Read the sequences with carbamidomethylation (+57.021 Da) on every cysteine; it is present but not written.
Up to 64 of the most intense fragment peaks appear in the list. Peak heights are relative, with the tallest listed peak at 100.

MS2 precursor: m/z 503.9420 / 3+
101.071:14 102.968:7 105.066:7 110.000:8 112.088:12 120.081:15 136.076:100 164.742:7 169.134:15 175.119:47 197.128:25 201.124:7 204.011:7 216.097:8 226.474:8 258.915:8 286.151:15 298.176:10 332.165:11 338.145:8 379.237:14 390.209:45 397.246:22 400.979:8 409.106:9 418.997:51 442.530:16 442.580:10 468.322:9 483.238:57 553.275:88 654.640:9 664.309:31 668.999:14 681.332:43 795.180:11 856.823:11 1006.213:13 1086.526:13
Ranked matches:
1) VPVTVYAVQYSQR - very high
Modifications: none
Chemical formula: C69H108N18O20
Calculated mass: 1508.7987 Da
Explained intensity: 63%
Backbone bonds with an ion: 6 of 12
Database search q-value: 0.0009
Observed mass: 1508.804 Da
Fragment matches: [(136.08, "imm(Y)"), (553.28, "y_4+"), (175.12, "y_1+"), (390.21, "y_3+"), (681.33, "y_5+"), (664.31, "y_5-NH3+"), (197.13, "b_2+"), (397.25, "b_4+"), (169.13, "a_2+"), (286.15, "y_2-NH3+"), (379.24, "b_4-H2O+"), (101.07, "imm(Q)"), (112.09, "imm(R-NH3)"), (332.17, "y_5-H2O++"), (298.18, "internal-PVT"), (216.10, "internal-SQ"), (201.12, "internal-VT")]

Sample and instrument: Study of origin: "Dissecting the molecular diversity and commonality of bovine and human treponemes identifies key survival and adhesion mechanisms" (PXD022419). Conditions of this sample: material: cell pellet. The protease here was trypsin. Instrument used: Q Exactive.